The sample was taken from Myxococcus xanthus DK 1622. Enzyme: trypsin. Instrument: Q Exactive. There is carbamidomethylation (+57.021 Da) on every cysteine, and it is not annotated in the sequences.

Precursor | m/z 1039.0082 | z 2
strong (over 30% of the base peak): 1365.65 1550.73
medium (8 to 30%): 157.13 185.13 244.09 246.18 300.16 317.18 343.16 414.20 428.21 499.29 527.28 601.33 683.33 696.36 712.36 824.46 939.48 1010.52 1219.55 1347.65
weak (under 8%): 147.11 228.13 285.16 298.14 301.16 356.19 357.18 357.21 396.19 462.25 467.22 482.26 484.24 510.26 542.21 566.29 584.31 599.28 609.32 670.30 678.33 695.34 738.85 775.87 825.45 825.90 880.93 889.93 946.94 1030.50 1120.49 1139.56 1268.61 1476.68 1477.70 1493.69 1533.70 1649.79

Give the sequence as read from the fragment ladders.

The neutral mass calculated from the precursor m/z 1039.0082 and charge 2+ is 2076.002 Da.

We read the y series from the C-terminus, starting from water plus a proton (19.018):
y1 147.11: +128.09 = K
y2 246.18: +99.07 = V
y4 462.25: +216.07 = a mass that would fit D + T, or E + S
y5 609.32: +147.07 = F
y6 696.36: +87.04 = S
y7 824.46: +128.10 = K
y8 939.48: +115.02 = D
y9 1010.52: +71.04 = A
y10 1139.56: +129.04 = E
y11 1268.61: +129.05 = E
y12 1365.65: +97.04 = P
y13 1493.69: +128.04 = Q
y? 1649.79: +156.10 = a mass that would fit R, or G + V
Final y -> MH+: 427.22 = residues not identified by this step

In the b series, reading runs from the N-terminus and begins at a proton (1.007):
b2 185.13: +184.12 = a mass that would fit A + L/I
b3 300.16: +115.03 = D
b4 428.21: +128.05 = Q
b5 527.28: +99.07 = V
b6 584.31: +57.03 = G
b7 712.36: +128.05 = Q

What the steps support is (184.12 Da)DQVGQPEEADKSF(216.07 Da)VK; they leave the rest open.

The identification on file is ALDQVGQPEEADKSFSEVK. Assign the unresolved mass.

AL weighs 184.121, for the gap of 184.12.
SE weighs 216.075, for the gap of 216.07.
Its calculated mass is 2076.001 Da, and the precursor gives 2076.002.

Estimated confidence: 99%
Assignments: {"y1": 147.11, "a2": 157.13, "b2": 185.13, "int. QV": 228.13, "int. DQ": 244.09, "y2": 246.18, "int. QVG": 285.16, "b3": 300.16, "int. DQV": 343.16, "int. LDQ": 357.18, "y3-H2O": 357.21, "b4": 428.21, "y4": 462.25, "a5": 499.29, "b5-NH3": 510.26, "b5": 527.28, "int. PEEAD": 542.21, "b6-H2O": 566.29, "b6": 584.31, "y5": 609.32, "int. PEEADK": 670.30, "y12 2+": 683.33, "b7-NH3": 695.34, "y6": 696.36, "b7": 712.36, "y13-NH3 2+": 738.85, "y14 2+": 775.87, "y7": 824.46, "y16-NH3 2+": 880.93, "y8": 939.48, "y17 2+": 946.94, "y9": 1010.52, "precursor-NH3 2+": 1030.50, "y10": 1139.56, "y11": 1268.61, "y12-H2O": 1347.65, "y12": 1365.65, "y13-NH3": 1476.68, "y13": 1493.69, "y14-NH3": 1533.70, "y14": 1550.73, "y15": 1649.79}